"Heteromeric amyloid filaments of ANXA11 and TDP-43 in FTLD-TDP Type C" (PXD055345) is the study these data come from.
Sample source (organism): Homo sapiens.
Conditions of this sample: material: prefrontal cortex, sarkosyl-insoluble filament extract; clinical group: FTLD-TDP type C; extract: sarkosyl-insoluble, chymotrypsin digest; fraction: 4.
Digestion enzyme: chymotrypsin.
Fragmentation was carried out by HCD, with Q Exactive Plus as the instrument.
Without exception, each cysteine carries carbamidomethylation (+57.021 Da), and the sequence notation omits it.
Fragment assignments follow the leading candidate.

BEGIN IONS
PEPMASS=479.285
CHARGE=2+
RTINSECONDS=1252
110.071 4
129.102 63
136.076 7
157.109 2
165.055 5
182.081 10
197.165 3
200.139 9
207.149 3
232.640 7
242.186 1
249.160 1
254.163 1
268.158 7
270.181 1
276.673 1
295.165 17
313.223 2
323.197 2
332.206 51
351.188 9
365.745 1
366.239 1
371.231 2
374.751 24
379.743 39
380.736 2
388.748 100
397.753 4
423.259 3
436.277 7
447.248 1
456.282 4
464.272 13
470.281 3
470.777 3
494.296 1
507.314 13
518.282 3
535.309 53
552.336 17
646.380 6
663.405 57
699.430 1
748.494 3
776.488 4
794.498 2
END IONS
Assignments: 110.071: imm H, 136.076: imm Y, 182.081: y1, 200.139: int(AK), 232.640: b4++, 242.186: int(KI), 268.158: b5++, 295.165: y2, 313.223: int(LAK), 323.197: a3, 332.206: b6++, 351.188: b3, 379.743: b7-H2O++, 388.748: b7++, 423.259: y3, 436.277: a4, 447.248: b4-NH3, 464.272: b4, 470.281: prec-H2O++, 494.296: y4, 507.314: a5, 518.282: b5-NH3, 535.309: b5, 646.380: b6-NH3, 663.405: b6, 748.494: a7, 776.488: b7
Peptide: RGHLAKIY - 99%
Modifications: none
Formula: C44H72N14O10
Theoretical neutral mass: 956.5556 Da
Share of listed intensity explained: 75%
Backbone bonds with an ion: 5 of 7
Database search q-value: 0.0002
Measured neutral mass: 956.555 Da